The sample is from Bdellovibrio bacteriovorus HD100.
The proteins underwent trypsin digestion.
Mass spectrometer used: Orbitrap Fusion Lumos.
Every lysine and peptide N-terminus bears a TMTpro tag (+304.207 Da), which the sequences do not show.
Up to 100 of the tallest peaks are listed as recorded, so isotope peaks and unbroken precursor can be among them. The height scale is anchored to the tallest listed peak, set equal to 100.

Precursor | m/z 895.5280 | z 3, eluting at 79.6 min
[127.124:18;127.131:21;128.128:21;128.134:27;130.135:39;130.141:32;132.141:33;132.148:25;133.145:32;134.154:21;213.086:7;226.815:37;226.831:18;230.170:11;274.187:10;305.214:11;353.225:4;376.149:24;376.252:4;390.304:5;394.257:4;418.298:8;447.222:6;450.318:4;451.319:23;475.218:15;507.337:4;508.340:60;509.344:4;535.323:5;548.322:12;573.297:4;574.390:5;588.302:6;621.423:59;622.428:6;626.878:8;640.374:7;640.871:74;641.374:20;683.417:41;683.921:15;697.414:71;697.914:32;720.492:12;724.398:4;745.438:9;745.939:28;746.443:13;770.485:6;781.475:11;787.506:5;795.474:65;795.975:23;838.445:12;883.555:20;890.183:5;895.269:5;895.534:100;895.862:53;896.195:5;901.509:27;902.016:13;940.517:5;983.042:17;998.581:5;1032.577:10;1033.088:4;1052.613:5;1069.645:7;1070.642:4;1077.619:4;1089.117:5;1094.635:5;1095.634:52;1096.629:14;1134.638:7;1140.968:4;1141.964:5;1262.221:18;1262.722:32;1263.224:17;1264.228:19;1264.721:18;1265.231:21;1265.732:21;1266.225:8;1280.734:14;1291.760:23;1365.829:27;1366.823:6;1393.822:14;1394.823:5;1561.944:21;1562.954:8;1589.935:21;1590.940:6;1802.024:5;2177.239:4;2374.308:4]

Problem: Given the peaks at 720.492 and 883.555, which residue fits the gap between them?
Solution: The step is 163.063; tyrosine (Y) has residue mass 163.063 and matches it.

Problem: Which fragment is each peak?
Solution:
| m/z | ion |
|---|---|
| 451.319 | y1 +K |
| 508.340 | y2 +G |
| 621.423 | y3 +L |
| 720.492 | y4 +V |
| 883.555 | y5 +Y |
| 998.581 | y6 +D |
| 1095.634 | y7 +P |
| 548.322 | y7^2 |
| 1291.760 | y9 +PV |
| 418.298 | b1 +L |
| 574.390 | b3 +GV |
| 787.506 | b5 +GR |
| 394.257 | b5^2 |
| 1069.645 | b8 +PAN |
| 535.323 | b8^2 |
| 1280.734 | b10 +PN |
| 640.871 | b10^2 |
| 1393.822 | b11 +I |
| 697.414 | b11^2 |
| 745.939 | b12^2 +P |
| 1589.935 | b13 +V |
| 795.474 | b13^2 |
| 1802.024 | b15 +PD |
| 901.509 | b15^2 |
| 983.042 | b16^2 +Y |
| 1032.577 | b17^2 +V |
| 2177.239 | b18 +L |
| 1089.117 | b18^2 |
| 1077.619 | y7-H2O |
| 770.485 | b5-NH3 |
| 1052.613 | b8-NH3 |
| 1262.722 | b10-H2O |
| 390.304 | a1 |
| 1365.829 | a11 |
| 1561.944 | a13 |
| 213.086 | int PD |
| 376.149 | int PDY |
| 475.218 | int VPDY |
| 588.302 | int PDYVL |
| 305.214 | tag ion |
| 127.124 | reporter |
| 127.131 | reporter |
| 128.128 | reporter |
| 128.134 | reporter |
| 130.135 | reporter |
| 130.141 | reporter |
| 132.141 | reporter |
| 132.148 | reporter |
| 133.145 | reporter |
| 134.154 | reporter |
| 509.344 | y2+i |
| 622.428 | y3+i |
| 641.374 | b10^2+i |
| 697.914 | b11^2+i |
| 746.443 | b12^2+i |
| 795.975 | b13^2+i |
| 902.016 | b15^2+i |
| 1033.088 | b17^2+i |
| 1070.642 | b8+i |
| 1096.629 | y7+i |
| 1366.823 | a11+i |
| 1394.823 | b11+i |
| 1562.954 | a13+i |
| 1590.940 | b13+i |

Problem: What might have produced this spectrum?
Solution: LGVGRPANPNIPVPDYVLGK (0.99)

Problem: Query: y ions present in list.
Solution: y1, y2, y3, y4, y5, y6, y7 and y9.

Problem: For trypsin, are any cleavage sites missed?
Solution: None were missed.

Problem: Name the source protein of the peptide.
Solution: Peptidyl-tRNA hydrolase (pth, Q6MJR3), residues 131 to 150.

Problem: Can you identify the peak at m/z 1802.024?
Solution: The signal at m/z 1802.024 is annotated b15: the first 15 residues (LGVGRPANPNIPVPD), charge 1+.